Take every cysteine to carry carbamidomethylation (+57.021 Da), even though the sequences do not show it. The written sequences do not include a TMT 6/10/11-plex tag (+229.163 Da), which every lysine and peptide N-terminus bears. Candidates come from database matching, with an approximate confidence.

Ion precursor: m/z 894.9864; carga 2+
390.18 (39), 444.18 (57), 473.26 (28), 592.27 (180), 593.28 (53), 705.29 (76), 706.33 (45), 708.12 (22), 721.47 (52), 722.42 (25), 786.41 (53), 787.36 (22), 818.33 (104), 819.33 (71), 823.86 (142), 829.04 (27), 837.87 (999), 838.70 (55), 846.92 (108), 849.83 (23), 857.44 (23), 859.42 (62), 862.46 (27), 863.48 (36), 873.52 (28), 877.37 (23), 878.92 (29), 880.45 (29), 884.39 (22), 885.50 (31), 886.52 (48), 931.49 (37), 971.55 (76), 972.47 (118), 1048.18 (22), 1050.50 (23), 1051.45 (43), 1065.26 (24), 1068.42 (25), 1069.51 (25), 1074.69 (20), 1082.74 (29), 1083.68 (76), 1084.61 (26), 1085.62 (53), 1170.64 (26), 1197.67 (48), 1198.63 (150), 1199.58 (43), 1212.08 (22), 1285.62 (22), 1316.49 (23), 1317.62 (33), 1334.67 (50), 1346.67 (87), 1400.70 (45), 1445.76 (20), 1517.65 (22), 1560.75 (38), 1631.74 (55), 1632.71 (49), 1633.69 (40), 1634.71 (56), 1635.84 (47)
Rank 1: CSDIISYTFKP
Conf.: near certain, 99%
Close rivals: none
Modifications: only the fixed ones
Chemical formula: C76[13C]8H131N15[15N]2O23S
Theoretical neutral mass: 1787.9534 Da
Error: +2.7 ppm
Share of listed intensity explained: 47%
Cleavages seen: 7 of 10
Organism: Homo sapiens
Neutral mass: 1787.958 Da
Residues the ladder does not order: S2-D3, S6-Y7, T8-F9
Matched peaks: 390.18 [b1]; 473.26 [y2]; 592.27 [b3]; 593.28 [b3 M+1]; 705.29 [b4]; 706.33 [b4 M+1]; 721.47 [y4]; 722.42 [y4 M+1]; 818.33 [b5]; 819.33 [b5 M+1]; 837.87 [b10++]; 971.55 [y6]; 1050.50 [b7-H2O]; 1068.42 [b7]; 1197.67 [y8]; 1316.49 [b9]

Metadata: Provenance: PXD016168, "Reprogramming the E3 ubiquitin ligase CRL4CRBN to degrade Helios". Material from Homo sapiens was analysed. The sample: run type: fraction series; strain: Jurkat; material: cells; health: T-cell acute lymphoblastic leukemia cell line; time: 4 hours; tmt channels: vehicle (DMSO) x3, ALV1 1 µM, ALV2 1 µM; fraction: 4. Enzyme used for proteolysis: trypsin. Instrument and fragmentation method: Orbitrap Fusion Lumos, CID. Low-resolution MS/MS; allow 0.5 m/z on fragment masses.